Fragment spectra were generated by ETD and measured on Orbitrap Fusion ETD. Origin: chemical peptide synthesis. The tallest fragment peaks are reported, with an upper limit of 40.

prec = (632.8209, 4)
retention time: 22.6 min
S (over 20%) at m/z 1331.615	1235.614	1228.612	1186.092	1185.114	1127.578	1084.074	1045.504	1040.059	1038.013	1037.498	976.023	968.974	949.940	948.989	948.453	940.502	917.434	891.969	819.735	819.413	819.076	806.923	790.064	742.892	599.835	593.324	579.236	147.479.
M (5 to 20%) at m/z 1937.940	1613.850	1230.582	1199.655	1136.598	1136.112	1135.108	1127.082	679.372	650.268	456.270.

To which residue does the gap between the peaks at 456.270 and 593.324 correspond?
Gap: 137.054 | Match: histidine (H) | Residue mass: 137.059

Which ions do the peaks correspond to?
- 456.270: z4
- 579.236: c6
- 593.324: z5
- 599.835: z11(2+)
- 650.268: c7
- 742.892: z14(2+)
- 790.064: z23(3+)
- 806.923: z15(2+)
- 819.076: z24(3+)
- 819.413: z24(3+) 13C
- 917.434: c10
- 940.502: z18(2+)
- 968.974: c20(2+)
- 976.023: z19(2+)
- 1037.498: c21(2+)
- 1040.059: z20(2+)
- 1045.504: c11
- 1127.082: z22(2+)
- 1186.092: c24(2+)
- 1199.655: z11+H
- 1230.582: c13
- 1331.615: c14
- 1613.850: z15+H

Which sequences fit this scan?
GSDSSQALPGQQGTSPPARPHSPLR (0.99)